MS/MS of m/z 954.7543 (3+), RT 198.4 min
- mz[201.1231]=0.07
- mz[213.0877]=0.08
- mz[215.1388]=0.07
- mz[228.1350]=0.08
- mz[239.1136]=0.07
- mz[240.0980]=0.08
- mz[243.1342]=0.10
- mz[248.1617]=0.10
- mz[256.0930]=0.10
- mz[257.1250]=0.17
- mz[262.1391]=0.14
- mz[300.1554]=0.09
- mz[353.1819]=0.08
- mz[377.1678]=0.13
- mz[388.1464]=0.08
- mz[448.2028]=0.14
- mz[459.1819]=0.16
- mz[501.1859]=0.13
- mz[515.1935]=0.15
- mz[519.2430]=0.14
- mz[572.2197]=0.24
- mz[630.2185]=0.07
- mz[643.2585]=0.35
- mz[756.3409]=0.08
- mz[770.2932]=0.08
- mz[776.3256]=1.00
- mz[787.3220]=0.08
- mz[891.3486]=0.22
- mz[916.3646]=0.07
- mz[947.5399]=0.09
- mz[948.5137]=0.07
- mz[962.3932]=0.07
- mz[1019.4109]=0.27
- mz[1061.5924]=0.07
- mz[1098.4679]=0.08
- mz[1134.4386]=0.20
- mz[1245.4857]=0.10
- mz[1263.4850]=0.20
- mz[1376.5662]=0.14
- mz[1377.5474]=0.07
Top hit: DSANANDVETVQQLLEDGADPC(cam)AADDK isolated at M+1 - strong, 90%
Mods: carbamidomethylation on C22
Chemical formula: C114H181N33O51S
Calculated monoisotopic mass: 2860.2305 Da
Matched intensity: 73%
Backbone bonds with an ion: 15 of 26
Protein's organism: Homo sapiens
Labelled peaks: 262.14: y2, 377.17: y3, 448.20: y4, 519.24: y5, 776.33: y7, 891.35: y8, 962.39: y9, 1019.41: y10, 1134.44: y11, 1263.49: y12, 1376.57: y13, 388.15: b4, 459.18: b5, 787.32: b8, 916.36: b9, 1245.49: y12-H2O, 256.09: b3-H2O, 770.29: b8-NH3, 1098.47: b11-H2O, 201.12: internal TV, 213.09: internal DP, 215.14: internal LE-CO, 228.14: internal VQ, 243.13: internal LE, 257.13: internal QQ, 515.19: internal PC(cam)AAD, 630.22: internal PC(cam)AADD

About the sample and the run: Species sampled: Homo sapiens. Conditions of this sample: material: cell line; strain: CAOV3. Enzymatic digestion was performed using trypsin. Fragmentation was carried out by HCD.